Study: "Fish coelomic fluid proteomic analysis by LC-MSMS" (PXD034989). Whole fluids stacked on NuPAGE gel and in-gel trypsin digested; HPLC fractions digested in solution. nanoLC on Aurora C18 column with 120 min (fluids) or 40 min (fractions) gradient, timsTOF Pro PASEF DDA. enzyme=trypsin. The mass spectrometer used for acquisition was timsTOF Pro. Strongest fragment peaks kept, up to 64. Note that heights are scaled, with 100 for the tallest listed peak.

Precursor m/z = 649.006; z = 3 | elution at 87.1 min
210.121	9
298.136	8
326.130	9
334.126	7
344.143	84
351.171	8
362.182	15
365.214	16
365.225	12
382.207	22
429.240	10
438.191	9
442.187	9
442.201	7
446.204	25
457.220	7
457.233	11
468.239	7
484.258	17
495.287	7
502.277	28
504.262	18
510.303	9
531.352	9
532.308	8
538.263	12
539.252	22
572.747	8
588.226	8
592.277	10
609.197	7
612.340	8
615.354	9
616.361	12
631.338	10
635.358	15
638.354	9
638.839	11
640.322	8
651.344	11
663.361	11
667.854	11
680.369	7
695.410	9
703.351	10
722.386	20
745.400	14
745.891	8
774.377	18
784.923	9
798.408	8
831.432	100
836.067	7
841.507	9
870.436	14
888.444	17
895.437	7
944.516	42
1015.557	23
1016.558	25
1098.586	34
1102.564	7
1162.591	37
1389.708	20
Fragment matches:
* 365.214 = y3 +AFK
* 502.277 = y4 +H
* 615.354 = y5 +L
* 831.432 = y7 +SE
* 944.516 = y8 +L
* 1015.557 = y9 +A
* 1162.591 = y10 +M[Oxidation]
* 638.354 = y11^2 +L
* 1389.708 = y13 +GG
* 344.143 = b3 +IDD
* 457.233 = b4 +L
* 1098.586 = y10-CH4SO
* 326.130 = b3-H2O
* 1016.558 = y9 13C
Suggested sequence: IDDLVGGLM[Oxidation]ALSELHAFK
Match confidence: very high, 99%
Other candidates: -
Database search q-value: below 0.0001 | Measured neutral mass: 1943.996 Da | Order not fixed by the main ion series: I1-D3, S12-E13, A16-K18